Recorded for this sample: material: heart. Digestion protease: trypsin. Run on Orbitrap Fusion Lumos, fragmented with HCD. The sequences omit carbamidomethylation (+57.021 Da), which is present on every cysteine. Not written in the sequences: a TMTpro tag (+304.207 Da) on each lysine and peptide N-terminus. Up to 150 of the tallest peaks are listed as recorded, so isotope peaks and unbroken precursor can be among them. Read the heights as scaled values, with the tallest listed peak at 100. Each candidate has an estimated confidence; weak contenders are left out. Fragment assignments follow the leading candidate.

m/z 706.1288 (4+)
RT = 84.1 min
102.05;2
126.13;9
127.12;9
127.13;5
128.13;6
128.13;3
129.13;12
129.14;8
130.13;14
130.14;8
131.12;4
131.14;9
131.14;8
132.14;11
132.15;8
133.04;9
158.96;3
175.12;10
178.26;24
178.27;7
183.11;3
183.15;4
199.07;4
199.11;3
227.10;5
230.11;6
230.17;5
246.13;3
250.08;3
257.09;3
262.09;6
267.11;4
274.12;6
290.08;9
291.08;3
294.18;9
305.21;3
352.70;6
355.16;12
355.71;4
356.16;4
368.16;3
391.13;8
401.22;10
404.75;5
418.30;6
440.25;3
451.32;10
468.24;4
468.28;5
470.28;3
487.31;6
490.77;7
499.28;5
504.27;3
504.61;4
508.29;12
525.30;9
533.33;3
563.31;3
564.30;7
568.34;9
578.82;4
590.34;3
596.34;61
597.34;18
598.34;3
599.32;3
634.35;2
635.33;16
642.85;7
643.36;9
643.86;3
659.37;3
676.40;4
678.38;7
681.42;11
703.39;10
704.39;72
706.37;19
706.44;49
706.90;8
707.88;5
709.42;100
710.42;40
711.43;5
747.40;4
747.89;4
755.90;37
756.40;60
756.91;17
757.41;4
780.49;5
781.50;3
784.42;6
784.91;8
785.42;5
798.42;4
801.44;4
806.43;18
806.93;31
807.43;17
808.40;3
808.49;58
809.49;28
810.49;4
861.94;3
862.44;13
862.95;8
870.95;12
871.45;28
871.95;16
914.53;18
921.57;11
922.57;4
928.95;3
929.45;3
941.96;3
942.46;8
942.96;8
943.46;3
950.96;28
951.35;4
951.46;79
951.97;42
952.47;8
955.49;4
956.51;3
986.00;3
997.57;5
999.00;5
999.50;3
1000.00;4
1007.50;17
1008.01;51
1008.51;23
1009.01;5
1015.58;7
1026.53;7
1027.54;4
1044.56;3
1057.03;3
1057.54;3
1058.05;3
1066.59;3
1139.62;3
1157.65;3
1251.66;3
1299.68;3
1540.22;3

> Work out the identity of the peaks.
175.12: y1 +R | 487.31: y4 +VGR | 578.82: y10²⁺ | 642.85: y11²⁺ +Q | 755.90: y13²⁺ +PE | 504.27: y13³⁺ | 806.43: y14²⁺ +T | 870.95: y15²⁺ +E | 950.96: y16²⁺ +C | 1007.50: y17²⁺ +I | 1057.03: y18²⁺ +V | 468.28: b1 +Y | 525.30: b2 +G | 596.34: b3 +A | 709.42: b4 +L | 808.49: b5 +V | 921.57: b6 +I | 470.28: y4-NH3 | 599.32: y5-NH3 | 955.49: y8-NH3 | 1026.53: y9-NH3 | 1139.62: y10-NH3 | 747.40: y13-NH3²⁺ | 861.94: y15-H2O²⁺ | 862.44: y15-NH3²⁺ | 941.96: y16-H2O²⁺ | 942.46: y16-NH3²⁺ | 999.00: y17-NH3²⁺ | 568.34: a3 | 681.42: a4 | 780.49: a5 | 355.16: int(PEQ) | 391.13: int(CET) | 468.24: int(PEQI) | 102.05: imm(E) | 133.04: imm(C(cam)) | 305.21: tag ion | 126.13: tag reporter | 127.12: tag reporter | 127.13: tag reporter | 128.13: tag reporter | 128.13: tag reporter | 129.13: tag reporter | 129.14: tag reporter | 130.13: tag reporter | 130.14: tag reporter | 131.14: tag reporter | 131.14: tag reporter | 132.14: tag reporter | 132.15: tag reporter | 356.16: int(PEQ) isotope | 504.61: y13³⁺ isotope | 597.34: b3 isotope | 598.34: b3 2nd isotope | 643.36: y11²⁺ isotope | 643.86: y11²⁺ 2nd isotope | 710.42: b4 isotope | 711.43: b4 2nd isotope | 747.89: y13-NH3²⁺ isotope | 756.40: y13²⁺ isotope | 756.91: y13²⁺ 2nd isotope | 757.41: y13²⁺ 3rd isotope | 781.50: a5 isotope | 806.93: y14²⁺ isotope | 807.43: y14²⁺ 2nd isotope | 809.49: b5 isotope | 810.49: b5 2nd isotope | 862.95: y15-NH3²⁺ isotope | 922.57: b6 isotope | 942.96: y16-NH3²⁺ isotope | 943.46: y16-NH3²⁺ 2nd isotope | 999.50: y17-NH3²⁺ isotope | 1000.00: y17-NH3²⁺ 2nd isotope | 1027.54: y9-NH3 isotope | 1057.54: y18²⁺ isotope | 1058.05: y18²⁺ 2nd isotope

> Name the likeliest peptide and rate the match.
{"YGALVICETPEQIANLEEVGRR": "firm, 99%"}

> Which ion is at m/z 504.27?
The ion at m/z 504.27 is y13³⁺, corresponding to the last 13 residues (PEQIANLEEVGRR), charge 3+.